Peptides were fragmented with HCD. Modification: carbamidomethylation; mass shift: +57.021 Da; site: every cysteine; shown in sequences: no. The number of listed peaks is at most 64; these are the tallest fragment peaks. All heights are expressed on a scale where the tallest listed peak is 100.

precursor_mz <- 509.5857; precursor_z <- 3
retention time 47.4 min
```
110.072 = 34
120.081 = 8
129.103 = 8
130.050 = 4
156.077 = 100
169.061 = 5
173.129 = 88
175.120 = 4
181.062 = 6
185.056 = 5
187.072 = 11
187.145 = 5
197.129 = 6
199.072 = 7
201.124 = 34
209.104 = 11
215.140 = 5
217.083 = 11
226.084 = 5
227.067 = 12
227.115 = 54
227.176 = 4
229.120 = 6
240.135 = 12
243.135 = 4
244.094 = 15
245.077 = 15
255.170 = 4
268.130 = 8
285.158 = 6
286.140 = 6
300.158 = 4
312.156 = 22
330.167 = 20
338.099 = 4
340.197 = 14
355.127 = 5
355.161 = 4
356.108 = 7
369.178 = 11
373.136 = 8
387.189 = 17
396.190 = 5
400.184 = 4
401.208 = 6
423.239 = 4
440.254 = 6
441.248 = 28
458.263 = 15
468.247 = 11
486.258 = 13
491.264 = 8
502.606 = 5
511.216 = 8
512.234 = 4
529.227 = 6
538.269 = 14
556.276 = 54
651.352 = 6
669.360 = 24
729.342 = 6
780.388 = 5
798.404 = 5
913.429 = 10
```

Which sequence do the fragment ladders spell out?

Neutral mass 1525.735 Da (precursor m/z 509.5857, 3+).

Start at 19.018 (water plus a proton) and follow the y series from the C-terminus:
y1 156.077: +137.059 = H
y2 227.115: +71.038 = A
y3 340.197: +113.082 = L/I
y4 441.248: +101.051 = T
y5 556.276: +115.028 = D
y6 669.360: +113.084 = L/I
y7 798.404: +129.044 = E
y8 913.429: +115.025 = D
Last y ion to MH+: 613.31 = an unread stretch

In the b series, reading runs from the N-terminus and begins at a proton (1.007):
b2 201.124: +200.117 = a gap consistent with L/I + S, or T + V
b3 330.167: +129.043 = E
b4 387.189: +57.022 = G
b5 486.258: +99.069 = V
b7 729.342: +243.084 = a gap consistent with D + Q, or E + N, or G + W

Joining the ladders at b 486.258 and y 913.429: 128.06 = Q

These steps get as far as {200.117}EGVQDELDTLAH, leaving the gaps open. I and L are not distinguished.

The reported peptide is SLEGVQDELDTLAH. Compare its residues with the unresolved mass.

SL weighs 200.116, for the gap of 200.117.
The peptide's calculated mass is 1525.726 Da.

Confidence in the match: 0.99
Annotated peaks:
- y1, 156.077
- y2, 227.115
- y3, 340.197
- y4, 441.248
- y5, 556.276
- y6, 669.360
- y7, 798.404
- y8, 913.429
- b2, 201.124
- b3, 330.167
- b4, 387.189
- b5, 486.258
- b7, 729.342
- y2-H2O, 209.104
- y4-H2O, 423.239
- y5-H2O, 538.269
- y6-H2O, 651.352
- y7-H2O, 780.388
- b3-H2O, 312.156
- b4-H2O, 369.178
- b5-H2O, 468.247
- a2, 173.129
- a5, 458.263
- internal EG-H2O, 169.061
- internal EG, 187.072
- internal TL-CO, 187.145
- internal TL-H2O, 197.129
- internal DT-H2O, 199.072
- internal TL, 215.140
- internal DT, 217.083
- internal DE-H2O, 227.067
- internal LD, 229.120
- internal LE, 243.135
- internal QD, 244.094
- internal DE, 245.077
- internal EGV-H2O, 268.130
- internal GVQ, 285.158
- internal EGV, 286.140
- internal LEG, 300.158
- internal QDE-H2O, 355.127
- internal QDE, 373.136
- internal GVQD, 400.184
- internal DTLA, 401.208
- imm. H, 110.072